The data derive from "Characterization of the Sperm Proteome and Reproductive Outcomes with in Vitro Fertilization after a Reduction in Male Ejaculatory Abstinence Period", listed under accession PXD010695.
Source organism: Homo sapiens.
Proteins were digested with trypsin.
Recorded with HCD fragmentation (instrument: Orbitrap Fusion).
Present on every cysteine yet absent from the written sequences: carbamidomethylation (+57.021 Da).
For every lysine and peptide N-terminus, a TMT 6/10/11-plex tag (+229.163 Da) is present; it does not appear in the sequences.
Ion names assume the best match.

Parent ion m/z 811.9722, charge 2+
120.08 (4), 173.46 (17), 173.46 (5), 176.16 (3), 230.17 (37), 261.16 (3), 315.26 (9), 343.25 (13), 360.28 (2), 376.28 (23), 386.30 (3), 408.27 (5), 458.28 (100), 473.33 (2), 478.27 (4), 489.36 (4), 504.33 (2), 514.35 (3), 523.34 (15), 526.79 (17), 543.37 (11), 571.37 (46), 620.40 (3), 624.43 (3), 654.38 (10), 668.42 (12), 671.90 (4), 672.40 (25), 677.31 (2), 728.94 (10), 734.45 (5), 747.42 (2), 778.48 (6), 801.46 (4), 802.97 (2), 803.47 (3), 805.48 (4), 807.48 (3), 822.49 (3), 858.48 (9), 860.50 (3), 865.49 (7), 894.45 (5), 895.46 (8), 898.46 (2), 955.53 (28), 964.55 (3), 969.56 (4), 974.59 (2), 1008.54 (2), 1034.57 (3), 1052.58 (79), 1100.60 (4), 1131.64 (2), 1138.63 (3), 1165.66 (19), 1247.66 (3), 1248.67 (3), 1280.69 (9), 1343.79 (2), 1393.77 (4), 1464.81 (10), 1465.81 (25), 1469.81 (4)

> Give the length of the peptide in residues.
The peptide is 10 residues long.

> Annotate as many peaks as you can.
imm F: 120.08
intact tag: 230.17
a1+: 315.26
b1+: 343.25
y1+: 376.28
b2+: 458.28
y6++: 478.27
y2+: 523.34
y7++: 526.79
a3+: 543.37
b3+: 571.37
y3+: 654.38
b4+: 668.42
PPGFMF internal: 677.31
y4+: 801.46
parent-H2O++: 802.97
parent-NH3++: 803.47
b6+: 822.49
y5+: 858.48
y6+: 955.53
b7+: 969.56
y7+: 1052.58
b8+: 1100.60
y8+: 1165.66
b9+: 1247.66
b9+ isotope: 1248.67
y9+: 1280.69

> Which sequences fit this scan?
LDLPPGFMFK
Conf.: 99%
Alternative assignments: none in contention

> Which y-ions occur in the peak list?
y1, y2, y3, y4, y5, y6, y7, y8 and y9.